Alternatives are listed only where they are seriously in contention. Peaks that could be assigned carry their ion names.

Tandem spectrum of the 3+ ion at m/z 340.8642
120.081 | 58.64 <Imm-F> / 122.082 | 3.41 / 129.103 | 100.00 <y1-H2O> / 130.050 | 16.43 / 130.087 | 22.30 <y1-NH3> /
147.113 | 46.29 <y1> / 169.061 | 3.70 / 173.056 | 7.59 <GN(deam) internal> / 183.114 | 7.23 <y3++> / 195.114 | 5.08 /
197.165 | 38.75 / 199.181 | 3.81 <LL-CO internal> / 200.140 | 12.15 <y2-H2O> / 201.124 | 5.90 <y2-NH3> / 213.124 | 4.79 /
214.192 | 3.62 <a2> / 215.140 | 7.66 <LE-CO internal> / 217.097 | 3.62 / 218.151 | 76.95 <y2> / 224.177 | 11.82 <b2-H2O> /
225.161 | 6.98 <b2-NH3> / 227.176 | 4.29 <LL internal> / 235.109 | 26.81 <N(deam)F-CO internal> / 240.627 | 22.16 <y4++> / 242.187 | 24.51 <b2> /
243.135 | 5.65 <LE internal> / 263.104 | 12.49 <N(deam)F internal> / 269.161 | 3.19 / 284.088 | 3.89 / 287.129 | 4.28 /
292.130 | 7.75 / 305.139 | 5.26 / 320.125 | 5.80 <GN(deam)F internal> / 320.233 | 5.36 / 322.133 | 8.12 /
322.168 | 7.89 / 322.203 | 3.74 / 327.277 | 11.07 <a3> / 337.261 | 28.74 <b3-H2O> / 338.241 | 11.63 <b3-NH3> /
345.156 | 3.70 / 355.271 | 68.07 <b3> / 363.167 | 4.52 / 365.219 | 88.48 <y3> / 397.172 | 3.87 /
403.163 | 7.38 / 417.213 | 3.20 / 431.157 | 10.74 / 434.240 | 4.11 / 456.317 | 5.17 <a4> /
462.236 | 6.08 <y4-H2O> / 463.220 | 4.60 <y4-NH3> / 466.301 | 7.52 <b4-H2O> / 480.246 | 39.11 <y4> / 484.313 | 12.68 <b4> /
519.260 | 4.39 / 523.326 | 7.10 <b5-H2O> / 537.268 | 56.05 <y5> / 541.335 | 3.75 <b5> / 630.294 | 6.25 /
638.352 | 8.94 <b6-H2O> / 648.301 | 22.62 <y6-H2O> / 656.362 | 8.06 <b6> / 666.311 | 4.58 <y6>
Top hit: KLLEGN(deam)FAK
Match probability: 99%
Modified residues: deamidation on N6; Elemental formula: C47H77N11O14; Calculated mass: 1019.5651 Da; Cleavages seen: 7 of 8; Residues the ladder does not order: K1-L2

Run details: Sample organism: Homo sapiens. Digestion protease: trypsin. The experiment used HCD for fragmentation.